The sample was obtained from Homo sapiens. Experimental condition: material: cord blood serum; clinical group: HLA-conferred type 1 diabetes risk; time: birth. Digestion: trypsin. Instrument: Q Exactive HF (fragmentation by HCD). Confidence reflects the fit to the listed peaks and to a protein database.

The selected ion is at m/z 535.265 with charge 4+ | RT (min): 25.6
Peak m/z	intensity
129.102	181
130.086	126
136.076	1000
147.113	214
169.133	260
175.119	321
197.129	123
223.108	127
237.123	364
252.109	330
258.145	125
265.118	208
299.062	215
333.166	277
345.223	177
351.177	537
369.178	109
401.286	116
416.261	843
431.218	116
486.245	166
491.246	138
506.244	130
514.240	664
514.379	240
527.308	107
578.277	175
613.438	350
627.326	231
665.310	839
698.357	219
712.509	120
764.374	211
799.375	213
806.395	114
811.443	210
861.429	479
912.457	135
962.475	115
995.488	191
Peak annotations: immonium Y at 136.076, y6 at 665.310, b4 at 514.240, b3 at 351.177, y8 at 861.429, y4-18(2+) at 237.123, b2 at 252.109, b3-18 at 333.166, PV-28 internal at 169.133, b5 at 627.326, y1 at 147.113, b7 at 799.375, y7 at 764.374, TY internal at 265.118, b9-18 at 995.488, y1-18 at 129.102, y5 at 578.277, a4 at 486.245, y4 at 491.246, b8 at 912.457, y1-17 at 130.086, y2-18 at 258.145, PV internal at 197.129, y8(2+) at 431.218, y9 at 962.475
Possible sequences:
* HNVYIN(deam)GITYTPVSSTNEK, 0.95
PTMs: deamidation on N6
Chemical formula: C94H144N24O33
Matched intensity: 69%
Backbone bonds with an ion: 13 of 18
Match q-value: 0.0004
Taxon: Homo sapiens